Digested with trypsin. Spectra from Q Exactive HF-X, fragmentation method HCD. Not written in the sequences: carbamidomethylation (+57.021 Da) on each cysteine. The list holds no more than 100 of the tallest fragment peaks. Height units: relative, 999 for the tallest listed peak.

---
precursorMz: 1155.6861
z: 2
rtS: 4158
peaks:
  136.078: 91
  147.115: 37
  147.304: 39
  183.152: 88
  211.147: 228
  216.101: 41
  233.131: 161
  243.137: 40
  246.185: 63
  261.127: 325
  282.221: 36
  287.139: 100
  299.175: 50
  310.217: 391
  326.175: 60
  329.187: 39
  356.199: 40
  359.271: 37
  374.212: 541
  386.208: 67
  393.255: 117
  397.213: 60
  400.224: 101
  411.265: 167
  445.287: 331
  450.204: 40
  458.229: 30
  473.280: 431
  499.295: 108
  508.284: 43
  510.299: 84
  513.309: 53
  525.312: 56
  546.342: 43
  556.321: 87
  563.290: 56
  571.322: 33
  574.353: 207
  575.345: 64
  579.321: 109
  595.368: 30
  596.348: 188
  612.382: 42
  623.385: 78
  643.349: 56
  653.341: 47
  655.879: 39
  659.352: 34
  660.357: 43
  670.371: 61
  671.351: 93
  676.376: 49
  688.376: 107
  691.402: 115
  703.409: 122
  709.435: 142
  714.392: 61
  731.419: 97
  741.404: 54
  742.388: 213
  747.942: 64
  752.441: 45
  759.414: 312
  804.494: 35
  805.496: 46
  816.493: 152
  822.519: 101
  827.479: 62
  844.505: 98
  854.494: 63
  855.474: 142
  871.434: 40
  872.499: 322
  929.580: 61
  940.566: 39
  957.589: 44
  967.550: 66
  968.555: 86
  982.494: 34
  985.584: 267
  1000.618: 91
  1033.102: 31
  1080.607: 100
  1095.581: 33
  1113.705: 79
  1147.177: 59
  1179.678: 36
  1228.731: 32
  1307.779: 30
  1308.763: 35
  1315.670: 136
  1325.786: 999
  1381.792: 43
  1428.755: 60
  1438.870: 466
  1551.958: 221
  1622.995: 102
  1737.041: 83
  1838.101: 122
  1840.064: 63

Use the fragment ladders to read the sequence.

The neutral mass calculated from the precursor m/z 1155.6861 and charge 2+ is 2309.358 Da.

y ions read from the C-terminal end; the starting point is water plus a proton (19.018):
y1 147.115: +128.097 = K
y2 246.185: +99.070 = V
y3 359.271: +113.086 = L/I
y(n) 703.409: +344.138 = a gap (residues unknown)
y(n) 816.493: +113.084 = L/I
y(n) 929.580: +113.087 = L/I
y(n) 1000.618: +71.038 = A
y(n) 1113.705: +113.087 = L/I
y(n) 1228.731: +115.026 = D
y(n) 1325.786: +97.055 = P
y(n) 1438.870: +113.084 = L/I
y(n) 1551.958: +113.088 = L/I
y(n) 1622.995: +71.037 = A
y(n) 1737.041: +114.046 = N
y(n) 1838.101: +101.060 = T
Intact peptide (MH+) less the final y ion: 472.26 = a gap (residues unknown)

b ions: N-terminus first, starting mass one proton (1.007):
b2 261.127: +260.120 = possibly L/I + M(+15.99), or P + Y
b3 374.212: +113.085 = L/I
b4 473.280: +99.068 = V
b6 688.376: +215.096 = possibly N + T, or Q + S
b7 759.414: +71.038 = A
b8 872.499: +113.085 = L/I
b9 985.584: +113.085 = L/I
b(n) 1381.792: +396.208 = a gap (residues unknown)

The steps fix [260.120 Da]LVTNALLPDLALL[344.138 Da]LVK, where a mass stands for residues that they leave open. L = Leu or Ile.

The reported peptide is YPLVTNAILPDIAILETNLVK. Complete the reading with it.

YP accounts for the 260.120 gap (calc. 260.116).
ETN accounts for the 344.138 gap (calc. 344.133).
Whole peptide: calculated 2309.325 Da, measured 2309.358.

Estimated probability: 99%
Annotation: y12 (1325.786), b3 (374.212), y13 (1438.870), b4 (473.280), int. PLV (310.217), a4 (445.287), b2 (261.127), b8 (872.499), b7 (759.414), b9 (985.584), int. PL (211.147), y14 (1551.958), b7-NH3 (742.388), int. PLVTNA (596.348), int. PLVT (411.265), a2 (233.131), y7 (816.493), b8-NH3 (855.474), y17 (1838.101), y6 (703.409), b6 (688.376), y15 (1622.995), int. TNAI (400.224), int. TNA (287.139), a8 (844.505), a7 (731.419), b6-NH3 (671.351), y9 (1000.618), Y immonium (136.078), int. PL-CO (183.152), b5-H2O (556.321), b9-NH3 (968.555), int. PDIAI (510.299), y16 (1737.041), y10 (1113.705), int. PDIAIL (623.385), int. VTNA (386.208), y2 (246.185), b8-H2O (854.494), y8 (929.580), b6-H2O (670.371), int. LPD (326.175), int. PDIA (397.213), p-NH3^2 (1147.177), int. PLVTN (525.312), b7-H2O (741.404), int. NAI (299.175), a9 (957.589), b13 (1381.792), int. TN (216.101), b3-H2O (356.199), int. LE (243.137), int. TNL (329.187), y1 (147.115), y3 (359.271), y12-NH3 (1308.763), y11 (1228.731), int. LETN (458.229), y12-H2O (1307.779)